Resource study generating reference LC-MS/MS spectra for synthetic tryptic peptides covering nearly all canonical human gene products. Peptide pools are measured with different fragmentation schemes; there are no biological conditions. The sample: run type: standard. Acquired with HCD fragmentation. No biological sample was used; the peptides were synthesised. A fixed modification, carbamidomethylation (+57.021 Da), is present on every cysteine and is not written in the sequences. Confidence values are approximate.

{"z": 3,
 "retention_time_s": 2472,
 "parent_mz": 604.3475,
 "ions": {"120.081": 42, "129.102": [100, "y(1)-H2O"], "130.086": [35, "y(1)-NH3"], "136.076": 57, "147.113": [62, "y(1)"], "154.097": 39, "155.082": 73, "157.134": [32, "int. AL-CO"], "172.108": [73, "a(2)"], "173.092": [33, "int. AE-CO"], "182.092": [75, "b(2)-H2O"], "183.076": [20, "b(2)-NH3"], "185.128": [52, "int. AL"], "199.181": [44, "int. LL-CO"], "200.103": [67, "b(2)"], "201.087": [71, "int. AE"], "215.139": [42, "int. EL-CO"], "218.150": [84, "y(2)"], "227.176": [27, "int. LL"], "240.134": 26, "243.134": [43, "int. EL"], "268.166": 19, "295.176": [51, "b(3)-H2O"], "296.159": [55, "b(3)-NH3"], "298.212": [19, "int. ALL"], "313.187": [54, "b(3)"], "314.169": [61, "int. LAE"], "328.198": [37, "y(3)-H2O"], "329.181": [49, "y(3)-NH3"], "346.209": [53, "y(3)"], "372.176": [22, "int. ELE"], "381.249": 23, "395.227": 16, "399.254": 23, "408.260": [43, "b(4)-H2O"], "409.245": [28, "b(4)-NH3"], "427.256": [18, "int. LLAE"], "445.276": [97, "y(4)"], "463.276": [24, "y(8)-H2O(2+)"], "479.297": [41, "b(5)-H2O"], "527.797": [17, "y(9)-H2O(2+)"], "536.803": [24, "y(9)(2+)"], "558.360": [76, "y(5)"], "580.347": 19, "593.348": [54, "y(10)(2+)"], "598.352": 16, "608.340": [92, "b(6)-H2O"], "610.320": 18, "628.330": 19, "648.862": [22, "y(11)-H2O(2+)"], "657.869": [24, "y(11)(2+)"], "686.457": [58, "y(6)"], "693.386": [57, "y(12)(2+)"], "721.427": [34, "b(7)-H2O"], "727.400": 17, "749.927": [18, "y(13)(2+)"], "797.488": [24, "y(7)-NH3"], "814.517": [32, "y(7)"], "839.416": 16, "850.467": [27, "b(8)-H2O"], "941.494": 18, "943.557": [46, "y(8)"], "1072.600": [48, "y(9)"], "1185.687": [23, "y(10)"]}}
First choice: QALLAELEEQKIVQAK
ID confidence: 99%
Modified residues: none
Elemental formula: C80H139N21O26
Share of listed intensity explained: 83%
Stretches of unproven order: Q1-A2